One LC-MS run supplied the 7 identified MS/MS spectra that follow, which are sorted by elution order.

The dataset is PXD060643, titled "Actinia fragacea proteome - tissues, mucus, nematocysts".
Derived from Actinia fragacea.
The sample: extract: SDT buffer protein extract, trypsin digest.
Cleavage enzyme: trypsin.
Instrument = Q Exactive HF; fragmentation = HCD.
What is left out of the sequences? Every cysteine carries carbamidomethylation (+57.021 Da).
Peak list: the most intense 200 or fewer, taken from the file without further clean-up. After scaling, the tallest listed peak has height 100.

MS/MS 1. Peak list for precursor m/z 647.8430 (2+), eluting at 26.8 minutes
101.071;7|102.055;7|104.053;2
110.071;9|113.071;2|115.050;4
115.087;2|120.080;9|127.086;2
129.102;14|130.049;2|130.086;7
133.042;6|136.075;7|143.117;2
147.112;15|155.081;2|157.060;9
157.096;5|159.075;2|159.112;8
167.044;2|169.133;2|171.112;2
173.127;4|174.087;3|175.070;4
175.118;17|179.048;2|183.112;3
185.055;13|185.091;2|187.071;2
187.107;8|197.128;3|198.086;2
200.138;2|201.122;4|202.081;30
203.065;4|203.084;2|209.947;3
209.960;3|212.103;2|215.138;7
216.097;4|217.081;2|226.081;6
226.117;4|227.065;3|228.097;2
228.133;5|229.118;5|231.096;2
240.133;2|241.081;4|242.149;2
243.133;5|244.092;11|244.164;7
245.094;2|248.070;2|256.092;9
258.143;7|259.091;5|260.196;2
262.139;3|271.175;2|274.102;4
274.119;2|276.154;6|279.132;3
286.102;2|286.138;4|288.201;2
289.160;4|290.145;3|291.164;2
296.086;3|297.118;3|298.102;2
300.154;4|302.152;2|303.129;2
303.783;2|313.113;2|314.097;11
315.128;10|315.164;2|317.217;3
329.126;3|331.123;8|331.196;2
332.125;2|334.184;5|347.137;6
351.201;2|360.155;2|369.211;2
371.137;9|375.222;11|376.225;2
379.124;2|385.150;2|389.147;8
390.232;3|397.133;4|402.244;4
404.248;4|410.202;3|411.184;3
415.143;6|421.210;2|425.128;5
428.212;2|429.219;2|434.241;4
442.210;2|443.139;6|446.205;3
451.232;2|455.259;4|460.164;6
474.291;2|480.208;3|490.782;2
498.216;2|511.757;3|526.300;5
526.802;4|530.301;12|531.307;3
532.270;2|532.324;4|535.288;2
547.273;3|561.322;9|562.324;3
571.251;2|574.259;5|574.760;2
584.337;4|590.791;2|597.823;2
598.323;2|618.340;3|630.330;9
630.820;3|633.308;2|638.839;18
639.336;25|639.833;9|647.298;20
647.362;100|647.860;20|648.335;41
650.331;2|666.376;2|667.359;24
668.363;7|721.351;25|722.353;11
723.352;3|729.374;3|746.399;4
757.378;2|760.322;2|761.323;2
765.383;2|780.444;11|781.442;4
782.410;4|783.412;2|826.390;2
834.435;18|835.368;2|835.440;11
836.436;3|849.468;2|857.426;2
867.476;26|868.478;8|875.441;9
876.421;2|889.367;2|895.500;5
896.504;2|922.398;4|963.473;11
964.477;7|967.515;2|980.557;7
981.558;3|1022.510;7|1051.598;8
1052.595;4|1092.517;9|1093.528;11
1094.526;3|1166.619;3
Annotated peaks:
175.118  y1 +R
289.160  y2 +N
402.244  y3 +L
530.301  y4 +Q
667.359  y5 +H
334.184  y5++
780.444  y6 +L
867.476  y7 +S
434.241  y7++
980.557  y8 +L
490.782  y8++
1051.598  y9 +A
526.300  y9++
1166.619  y10 +D
244.092  b2 +QD
315.128  b3 +A
428.212  b4 +L
765.383  b7 +SLH
650.331  y5-NH3
849.468  y7-H2O
226.081  b2-H2O
227.065  b2-NH3
297.118  b3-H2O
298.102  b3-NH3
410.202  b4-H2O
411.184  b4-NH3
498.216  b5-NH3
876.421  b8-NH3
101.071  a1
216.097  a2
638.839  parent-H2O++
639.336  parent-NH3++
300.154  internal DAL
110.071  immonium H
245.094  b2 M+1
526.802  y9++ M+1
531.307  y4 M+1
639.833  parent-NH3++ M+1
668.363  y5 M+1
781.442  y6 M+1
868.478  y7 M+1
981.558  y8 M+1
1052.595  y9 M+1
Peptide call: QDALSLHQLNR
Estimated probability: 99%
Other candidates: n/a

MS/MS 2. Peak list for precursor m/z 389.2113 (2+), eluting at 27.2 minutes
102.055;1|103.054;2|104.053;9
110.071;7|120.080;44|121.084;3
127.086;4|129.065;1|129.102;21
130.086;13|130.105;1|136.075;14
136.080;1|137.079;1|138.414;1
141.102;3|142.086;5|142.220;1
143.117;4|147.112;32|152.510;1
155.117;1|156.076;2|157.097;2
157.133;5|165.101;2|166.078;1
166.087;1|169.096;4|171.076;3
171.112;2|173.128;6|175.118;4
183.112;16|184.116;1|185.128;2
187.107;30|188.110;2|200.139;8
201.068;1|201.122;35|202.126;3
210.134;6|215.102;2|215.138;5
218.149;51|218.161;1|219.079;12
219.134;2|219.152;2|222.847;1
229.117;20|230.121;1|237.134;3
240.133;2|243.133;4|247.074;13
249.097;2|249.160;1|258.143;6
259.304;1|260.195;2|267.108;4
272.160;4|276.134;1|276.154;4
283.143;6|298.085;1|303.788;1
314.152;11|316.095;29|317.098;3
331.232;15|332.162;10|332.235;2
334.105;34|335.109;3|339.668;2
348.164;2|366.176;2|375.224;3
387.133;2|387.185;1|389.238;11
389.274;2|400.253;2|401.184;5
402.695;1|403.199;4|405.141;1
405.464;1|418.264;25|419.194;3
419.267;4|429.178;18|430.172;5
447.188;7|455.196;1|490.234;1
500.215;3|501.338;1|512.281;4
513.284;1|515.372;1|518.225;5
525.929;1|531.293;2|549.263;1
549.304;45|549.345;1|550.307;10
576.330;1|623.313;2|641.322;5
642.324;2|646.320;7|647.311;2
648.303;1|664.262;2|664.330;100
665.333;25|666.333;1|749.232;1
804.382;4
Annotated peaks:
147.112  y1 +K
218.149  y2 +A
331.232  y3 +I
418.264  y4 +S
549.304  y5 +M
664.330  y6 +D
229.117  b2 +ID
447.188  b4 +MS
129.102  y1-H2O
130.086  y1-NH3
200.139  y2-H2O
400.253  y4-H2O
531.293  y5-H2O
646.320  y6-H2O
429.178  b4-H2O
201.122  a2
332.162  a3
419.194  a4
157.133  internal IA-CO
185.128  internal IA
201.068  internal MS-H2O
219.079  internal MS
247.074  internal DM
272.160  internal SIA
316.095  internal DMS-H2O
334.105  internal DMS
403.199  internal MSIA
104.053  immonium M
130.105  y1-H2O M+1
202.126  a2 M+1
230.121  b2 M+1
317.098  internal DMS-H2O M+1
332.235  y3 M+1
335.109  internal DMS M+1
419.267  y4 M+1
550.307  y5 M+1
665.333  y6 M+1
666.333  y6 M+2
Peptide call: IDMSIAK
Estimated probability: 99%
Other candidates: n/a

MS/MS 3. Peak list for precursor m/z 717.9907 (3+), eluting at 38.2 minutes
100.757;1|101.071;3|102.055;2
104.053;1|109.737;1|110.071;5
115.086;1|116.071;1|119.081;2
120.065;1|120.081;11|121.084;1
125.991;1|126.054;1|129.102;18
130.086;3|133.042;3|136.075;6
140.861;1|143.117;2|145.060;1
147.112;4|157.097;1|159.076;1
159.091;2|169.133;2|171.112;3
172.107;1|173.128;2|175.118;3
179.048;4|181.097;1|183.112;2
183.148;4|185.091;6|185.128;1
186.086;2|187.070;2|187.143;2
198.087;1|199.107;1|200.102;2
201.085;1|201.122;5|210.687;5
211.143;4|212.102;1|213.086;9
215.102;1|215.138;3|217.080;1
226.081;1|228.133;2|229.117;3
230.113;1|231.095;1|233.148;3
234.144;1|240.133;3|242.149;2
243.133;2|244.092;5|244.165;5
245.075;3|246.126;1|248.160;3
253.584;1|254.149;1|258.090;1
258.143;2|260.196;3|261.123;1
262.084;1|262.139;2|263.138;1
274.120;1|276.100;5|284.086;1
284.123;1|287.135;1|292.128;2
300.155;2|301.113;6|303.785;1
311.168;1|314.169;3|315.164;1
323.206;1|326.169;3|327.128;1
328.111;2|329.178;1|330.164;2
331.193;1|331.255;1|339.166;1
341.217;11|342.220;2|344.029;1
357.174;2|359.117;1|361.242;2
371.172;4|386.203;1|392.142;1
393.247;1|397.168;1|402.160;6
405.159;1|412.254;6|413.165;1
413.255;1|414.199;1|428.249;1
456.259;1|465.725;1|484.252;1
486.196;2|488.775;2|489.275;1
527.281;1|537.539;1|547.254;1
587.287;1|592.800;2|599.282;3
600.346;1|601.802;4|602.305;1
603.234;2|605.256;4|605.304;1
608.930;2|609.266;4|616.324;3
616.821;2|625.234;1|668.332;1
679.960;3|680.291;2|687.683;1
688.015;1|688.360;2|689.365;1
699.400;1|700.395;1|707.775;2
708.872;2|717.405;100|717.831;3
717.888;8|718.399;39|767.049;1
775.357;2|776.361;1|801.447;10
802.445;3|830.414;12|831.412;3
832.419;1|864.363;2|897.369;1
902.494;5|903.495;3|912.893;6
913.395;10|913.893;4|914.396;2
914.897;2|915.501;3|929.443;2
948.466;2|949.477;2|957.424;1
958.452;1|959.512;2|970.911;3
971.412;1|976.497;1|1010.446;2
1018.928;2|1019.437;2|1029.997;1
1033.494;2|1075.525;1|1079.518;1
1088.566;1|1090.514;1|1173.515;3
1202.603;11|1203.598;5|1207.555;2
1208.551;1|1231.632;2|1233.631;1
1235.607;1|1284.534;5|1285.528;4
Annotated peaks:
147.112  y1 +K
244.165  y2 +P
341.217  y3 +P
171.112  y3++
412.254  y4 +A
527.281  y5 +D
957.424  y8 +WDE
1284.534  y11 +PDD
864.363  y15++
912.893  y16++ +P
608.930  y16+++
1018.928  y18++ +PD
211.143  b2 +IP
326.169  b3 +D
129.102  y1-H2O
130.086  y1-NH3
323.206  y3-H2O
183.148  a2
102.055  immonium E
159.091  immonium W
342.220  y3 M+1
413.255  y4 M+1
609.266  y16+++ M+1
913.395  y16++ M+1
913.893  y16++ M+2
914.396  y16++ M+3
1019.437  y18++ M+1
1285.528  y11 M+1
Peptide call: IPDPDAEKPDDWDEDAPPK isolated at M+2
Estimated probability: 99%
Other candidates: n/a

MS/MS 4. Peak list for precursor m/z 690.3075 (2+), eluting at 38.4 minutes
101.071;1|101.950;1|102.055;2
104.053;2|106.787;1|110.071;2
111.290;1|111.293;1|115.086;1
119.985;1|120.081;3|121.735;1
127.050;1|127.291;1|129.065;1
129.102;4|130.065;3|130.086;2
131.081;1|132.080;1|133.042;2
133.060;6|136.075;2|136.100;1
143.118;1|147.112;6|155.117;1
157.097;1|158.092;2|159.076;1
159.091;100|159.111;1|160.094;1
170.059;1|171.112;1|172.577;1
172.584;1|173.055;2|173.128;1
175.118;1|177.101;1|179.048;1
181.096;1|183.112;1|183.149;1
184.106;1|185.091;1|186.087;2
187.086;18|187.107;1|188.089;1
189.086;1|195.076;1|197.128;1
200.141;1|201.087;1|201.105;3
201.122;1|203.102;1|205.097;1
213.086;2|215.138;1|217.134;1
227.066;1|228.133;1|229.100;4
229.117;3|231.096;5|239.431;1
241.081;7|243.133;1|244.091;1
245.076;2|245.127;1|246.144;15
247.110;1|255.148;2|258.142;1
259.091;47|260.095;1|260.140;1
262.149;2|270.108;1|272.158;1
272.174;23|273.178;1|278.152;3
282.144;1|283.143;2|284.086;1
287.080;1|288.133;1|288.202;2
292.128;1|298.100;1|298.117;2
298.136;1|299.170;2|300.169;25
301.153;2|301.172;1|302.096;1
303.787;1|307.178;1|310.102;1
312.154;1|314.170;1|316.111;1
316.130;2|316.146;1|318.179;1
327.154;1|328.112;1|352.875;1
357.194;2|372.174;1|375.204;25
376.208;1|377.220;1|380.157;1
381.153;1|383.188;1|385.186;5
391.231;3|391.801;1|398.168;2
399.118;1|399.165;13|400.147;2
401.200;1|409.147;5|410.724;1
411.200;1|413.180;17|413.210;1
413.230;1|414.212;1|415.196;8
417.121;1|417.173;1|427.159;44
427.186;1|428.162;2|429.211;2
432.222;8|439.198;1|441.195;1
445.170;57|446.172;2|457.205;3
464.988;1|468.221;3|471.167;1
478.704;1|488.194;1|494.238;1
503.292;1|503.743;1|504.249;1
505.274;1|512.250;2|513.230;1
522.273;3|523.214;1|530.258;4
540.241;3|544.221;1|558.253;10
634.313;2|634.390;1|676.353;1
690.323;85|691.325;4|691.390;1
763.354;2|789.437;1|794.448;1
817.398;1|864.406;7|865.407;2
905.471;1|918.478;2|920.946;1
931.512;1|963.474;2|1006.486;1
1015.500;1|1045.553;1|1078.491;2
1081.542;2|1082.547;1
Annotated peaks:
147.112  y1 +K
391.231  y3 +PF
505.274  y4 +N
634.313  y5 +E
763.354  y6 +E
864.406  y7 +T
963.474  y8 +V
1078.491  y9 +D
173.055  b2 +GD
302.096  b3 +E
417.121  b4 +D
129.102  y1-H2O
130.086  y1-NH3
284.086  b3-H2O
399.118  b4-H2O
102.055  immonium E
120.081  immonium F
865.407  y7 M+1
Peptide call: GDEDVTEENPFK
Estimated probability: 90%
Other candidates: n/a

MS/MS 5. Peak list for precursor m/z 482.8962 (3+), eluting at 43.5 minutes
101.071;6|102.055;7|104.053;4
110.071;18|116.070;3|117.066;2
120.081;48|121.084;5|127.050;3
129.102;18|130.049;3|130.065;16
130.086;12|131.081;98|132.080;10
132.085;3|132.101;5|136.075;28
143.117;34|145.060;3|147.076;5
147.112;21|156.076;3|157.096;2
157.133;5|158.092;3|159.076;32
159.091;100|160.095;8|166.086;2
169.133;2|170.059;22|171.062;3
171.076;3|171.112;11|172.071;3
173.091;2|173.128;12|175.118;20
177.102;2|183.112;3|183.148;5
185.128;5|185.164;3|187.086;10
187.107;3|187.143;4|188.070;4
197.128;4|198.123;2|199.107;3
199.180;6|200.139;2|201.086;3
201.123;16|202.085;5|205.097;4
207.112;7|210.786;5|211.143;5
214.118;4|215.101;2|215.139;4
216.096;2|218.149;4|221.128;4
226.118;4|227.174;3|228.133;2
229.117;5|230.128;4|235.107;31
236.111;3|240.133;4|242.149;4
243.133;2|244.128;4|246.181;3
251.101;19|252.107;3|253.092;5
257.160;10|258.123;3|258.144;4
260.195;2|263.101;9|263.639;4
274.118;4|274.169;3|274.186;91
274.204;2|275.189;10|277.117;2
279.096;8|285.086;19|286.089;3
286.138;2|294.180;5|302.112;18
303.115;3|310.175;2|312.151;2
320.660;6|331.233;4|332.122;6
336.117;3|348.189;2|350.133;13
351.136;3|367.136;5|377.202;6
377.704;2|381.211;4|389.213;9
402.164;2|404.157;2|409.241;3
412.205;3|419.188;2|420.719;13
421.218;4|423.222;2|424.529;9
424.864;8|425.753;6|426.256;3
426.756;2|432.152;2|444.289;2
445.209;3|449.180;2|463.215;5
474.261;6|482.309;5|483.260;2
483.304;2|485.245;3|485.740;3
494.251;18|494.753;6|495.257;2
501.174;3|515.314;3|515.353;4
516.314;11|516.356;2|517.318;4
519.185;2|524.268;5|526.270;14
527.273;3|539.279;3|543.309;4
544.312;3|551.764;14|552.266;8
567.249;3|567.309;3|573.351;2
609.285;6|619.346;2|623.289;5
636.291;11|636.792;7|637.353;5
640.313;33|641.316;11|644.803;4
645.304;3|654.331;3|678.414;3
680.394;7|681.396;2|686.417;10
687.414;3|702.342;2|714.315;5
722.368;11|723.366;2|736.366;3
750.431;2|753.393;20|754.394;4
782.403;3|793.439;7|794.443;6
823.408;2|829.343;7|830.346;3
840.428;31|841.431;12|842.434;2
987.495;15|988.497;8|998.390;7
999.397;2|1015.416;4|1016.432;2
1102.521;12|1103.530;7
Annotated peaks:
175.118  y1 +R
274.186  y2 +V
389.213  y3 +D
526.270  y4 +H
263.639  y4++
640.313  y5 +N
320.660  y5++
753.393  y6 +I
377.202  y6++
840.428  y7 +S
420.719  y7++
987.495  y8 +F
494.251  y8++
1102.521  y9 +D
551.764  y9++
644.803  y10++ +W
159.076  b2 +SA
158.092  y1-NH3
257.160  y2-NH3
623.289  y5-NH3
736.366  y6-NH3
823.408  y7-NH3
412.205  y7-NH3++
485.245  y8-H2O++
485.740  y8-NH3++
636.291  y10-NH3++
131.081  a2
173.128  internal SI-CO
183.112  internal SI-H2O
187.107  internal DV-CO
200.139  internal IN-CO
201.123  internal SI
207.112  internal FS-CO
215.101  internal DV
228.133  internal IN
230.128  internal AW-CO
235.107  internal FS
252.107  internal NH
253.092  internal HD
258.123  internal AW
263.101  internal DF
274.118  internal WD-CO
302.112  internal WD
332.122  internal DFS-H2O
348.189  internal FSI
350.133  internal DFS
367.136  internal NHD
449.180  internal WDF
463.215  internal DFSI
110.071  immonium H
120.081  immonium F
159.091  immonium W
121.084  immonium F M+1
132.085  a2 M+1
160.095  immonium W M+1
236.111  internal FS M+1
275.189  y2 M+1
303.115  internal WD M+1
351.136  internal DFS M+1
377.704  y6++ M+1
421.218  y7++ M+1
494.753  y8++ M+1
495.257  y8++ M+2
527.273  y4 M+1
552.266  y9++ M+1
636.792  y10-NH3++ M+1
641.316  y5 M+1
645.304  y10++ M+1
754.394  y6 M+1
841.431  y7 M+1
842.434  y7 M+2
988.497  y8 M+1
1103.530  y9 M+1
Peptide call: SAWDFSINHDVR
Estimated probability: 99%
Other candidates: n/a

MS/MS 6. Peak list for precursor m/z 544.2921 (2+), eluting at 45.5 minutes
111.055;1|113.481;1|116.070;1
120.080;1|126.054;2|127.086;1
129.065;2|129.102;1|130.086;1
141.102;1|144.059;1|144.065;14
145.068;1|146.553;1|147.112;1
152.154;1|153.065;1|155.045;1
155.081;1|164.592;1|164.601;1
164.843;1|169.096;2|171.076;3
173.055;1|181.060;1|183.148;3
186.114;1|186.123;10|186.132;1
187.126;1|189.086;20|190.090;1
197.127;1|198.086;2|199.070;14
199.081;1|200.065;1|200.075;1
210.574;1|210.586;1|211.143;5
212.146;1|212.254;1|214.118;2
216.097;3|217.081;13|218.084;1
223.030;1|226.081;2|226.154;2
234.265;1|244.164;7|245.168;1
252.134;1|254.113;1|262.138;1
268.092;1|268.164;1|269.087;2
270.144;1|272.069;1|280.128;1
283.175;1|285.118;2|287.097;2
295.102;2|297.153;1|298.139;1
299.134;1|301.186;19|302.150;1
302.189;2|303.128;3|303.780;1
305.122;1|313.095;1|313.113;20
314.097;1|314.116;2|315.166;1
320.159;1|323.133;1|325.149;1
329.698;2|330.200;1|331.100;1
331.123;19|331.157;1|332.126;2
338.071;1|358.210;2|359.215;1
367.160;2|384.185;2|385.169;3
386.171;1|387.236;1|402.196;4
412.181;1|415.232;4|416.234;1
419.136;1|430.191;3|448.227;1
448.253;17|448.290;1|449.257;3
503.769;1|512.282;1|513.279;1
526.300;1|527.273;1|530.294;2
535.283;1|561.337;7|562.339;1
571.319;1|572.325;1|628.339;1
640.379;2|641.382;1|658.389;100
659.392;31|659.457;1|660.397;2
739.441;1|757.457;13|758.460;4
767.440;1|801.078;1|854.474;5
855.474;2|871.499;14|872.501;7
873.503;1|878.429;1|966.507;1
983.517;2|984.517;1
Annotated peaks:
147.112  y1 +K
658.389  y5
329.698  y5++
757.457  y6 +V
871.499  y7 +N
217.081  b2 +SE
331.123  b3 +N
430.191  b4 +V
129.102  y1-H2O
130.086  y1-NH3
854.474  y7-NH3
983.517  y8-NH3
199.070  b2-H2O
313.113  b3-H2O
314.097  b3-NH3
412.181  b4-H2O
189.086  a2
303.128  a3
402.196  a4
535.283  parent-H2O++
186.123  internal NV-CO
214.118  internal NV
187.126  internal NV-CO M+1
190.090  a2 M+1
200.075  b2-H2O M+1
218.084  b2 M+1
314.116  b3-H2O M+1
330.200  y5++ M+1
332.126  b3 M+1
659.392  y5 M+1
660.397  y5 M+2
758.460  y6 M+1
855.474  y7-NH3 M+1
872.501  y7 M+1
873.503  y7 M+2
984.517  y8-NH3 M+1
Peptide call: SENVNLRQK
Estimated probability: 90%
Other candidates: n/a

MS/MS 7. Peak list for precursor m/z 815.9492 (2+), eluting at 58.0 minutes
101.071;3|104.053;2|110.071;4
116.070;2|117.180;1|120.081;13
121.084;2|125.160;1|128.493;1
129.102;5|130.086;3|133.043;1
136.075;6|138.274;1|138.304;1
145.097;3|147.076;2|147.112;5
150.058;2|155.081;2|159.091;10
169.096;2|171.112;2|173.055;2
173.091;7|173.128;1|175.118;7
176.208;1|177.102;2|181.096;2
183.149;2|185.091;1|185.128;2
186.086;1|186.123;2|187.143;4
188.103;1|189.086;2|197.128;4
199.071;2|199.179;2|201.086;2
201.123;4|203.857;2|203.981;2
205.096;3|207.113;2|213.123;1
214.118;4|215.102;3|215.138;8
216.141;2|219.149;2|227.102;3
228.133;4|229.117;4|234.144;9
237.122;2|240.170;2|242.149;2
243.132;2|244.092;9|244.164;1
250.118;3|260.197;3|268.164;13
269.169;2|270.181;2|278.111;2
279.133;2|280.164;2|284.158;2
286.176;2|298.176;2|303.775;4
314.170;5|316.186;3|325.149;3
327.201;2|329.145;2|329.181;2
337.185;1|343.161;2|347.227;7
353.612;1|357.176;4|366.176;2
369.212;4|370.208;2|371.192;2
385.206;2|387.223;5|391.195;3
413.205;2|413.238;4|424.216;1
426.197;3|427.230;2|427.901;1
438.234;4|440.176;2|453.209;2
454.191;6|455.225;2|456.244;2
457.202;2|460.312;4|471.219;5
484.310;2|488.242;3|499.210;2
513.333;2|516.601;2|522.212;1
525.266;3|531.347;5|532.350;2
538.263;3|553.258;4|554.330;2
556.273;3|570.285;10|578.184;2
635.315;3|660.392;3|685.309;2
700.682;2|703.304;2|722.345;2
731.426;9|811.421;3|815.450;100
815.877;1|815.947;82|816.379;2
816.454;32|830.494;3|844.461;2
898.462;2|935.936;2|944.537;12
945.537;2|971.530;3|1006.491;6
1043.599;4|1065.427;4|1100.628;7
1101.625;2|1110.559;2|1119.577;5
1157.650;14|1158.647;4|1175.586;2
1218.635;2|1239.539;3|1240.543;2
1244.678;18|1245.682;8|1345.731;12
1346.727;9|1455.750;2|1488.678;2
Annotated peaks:
147.112  y1 +K
234.144  y2 +S
347.227  y3 +I
460.312  y4 +L
531.347  y5 +A
660.392  y6 +E
731.426  y7 +A
830.494  y8 +V
944.537  y9 +N
1043.599  y10 +V
1100.628  y11 +G
1157.650  y12 +G
1244.678  y13 +S
1345.731  y14 +T
173.091  b2 +AT
286.176  b3 +I
387.223  b4 +T
129.102  y1-H2O
130.086  y1-NH3
513.333  y5-H2O
155.081  b2-H2O
268.164  b3-H2O
369.212  b4-H2O
456.244  b5-H2O
570.285  b7-H2O
145.097  a2
815.947  parent++
214.118  internal GGV
298.176  internal TIT-H2O
314.170  internal EAL
316.186  internal TIT
370.208  internal GVNV
371.192  internal VAEA
385.206  internal AEAL
269.169  b3-H2O M+1
532.350  y5 M+1
816.454  parent++ M+1
945.537  y9 M+1
1101.625  y11 M+1
1158.647  y12 M+1
1245.682  y13 M+1
1346.727  y14 M+1
Peptide call: ATITSGGVNVAEALISK
Estimated probability: 99%
Other candidates: n/a